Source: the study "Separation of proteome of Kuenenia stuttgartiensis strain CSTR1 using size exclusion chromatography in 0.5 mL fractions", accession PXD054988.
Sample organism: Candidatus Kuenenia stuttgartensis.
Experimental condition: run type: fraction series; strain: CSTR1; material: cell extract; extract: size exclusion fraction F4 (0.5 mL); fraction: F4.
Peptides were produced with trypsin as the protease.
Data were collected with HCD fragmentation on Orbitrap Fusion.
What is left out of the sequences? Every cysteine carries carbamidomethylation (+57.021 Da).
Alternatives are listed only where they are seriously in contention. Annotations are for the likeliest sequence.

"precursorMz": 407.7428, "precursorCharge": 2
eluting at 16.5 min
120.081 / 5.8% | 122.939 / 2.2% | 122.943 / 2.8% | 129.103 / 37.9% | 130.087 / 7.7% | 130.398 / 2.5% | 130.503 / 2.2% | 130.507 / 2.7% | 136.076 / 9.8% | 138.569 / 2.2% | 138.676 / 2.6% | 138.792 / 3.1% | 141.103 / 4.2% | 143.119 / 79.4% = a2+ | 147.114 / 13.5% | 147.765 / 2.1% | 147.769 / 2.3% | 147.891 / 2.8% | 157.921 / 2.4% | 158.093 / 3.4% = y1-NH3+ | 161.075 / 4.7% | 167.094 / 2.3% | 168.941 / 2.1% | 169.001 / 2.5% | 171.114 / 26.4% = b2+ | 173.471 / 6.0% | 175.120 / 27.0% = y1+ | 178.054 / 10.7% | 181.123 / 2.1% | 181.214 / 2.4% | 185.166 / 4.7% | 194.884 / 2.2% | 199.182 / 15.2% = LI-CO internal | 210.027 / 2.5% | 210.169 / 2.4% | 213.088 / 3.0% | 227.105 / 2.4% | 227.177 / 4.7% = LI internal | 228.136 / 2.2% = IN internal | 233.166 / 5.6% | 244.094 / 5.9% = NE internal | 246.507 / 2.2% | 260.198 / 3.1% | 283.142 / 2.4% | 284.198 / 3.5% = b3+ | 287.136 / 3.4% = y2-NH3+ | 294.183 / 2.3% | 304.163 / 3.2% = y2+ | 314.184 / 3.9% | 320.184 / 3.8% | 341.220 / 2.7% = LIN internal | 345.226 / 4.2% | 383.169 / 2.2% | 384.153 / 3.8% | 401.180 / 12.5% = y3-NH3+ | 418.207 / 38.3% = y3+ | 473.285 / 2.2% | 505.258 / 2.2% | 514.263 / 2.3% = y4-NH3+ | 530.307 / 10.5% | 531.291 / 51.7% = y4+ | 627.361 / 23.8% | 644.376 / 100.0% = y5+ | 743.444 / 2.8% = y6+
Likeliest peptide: AVLINER, 0.99
Mods: none
Formula: C35H63N11O11
Error: +0.2 ppm
Order not shown by the fragments: none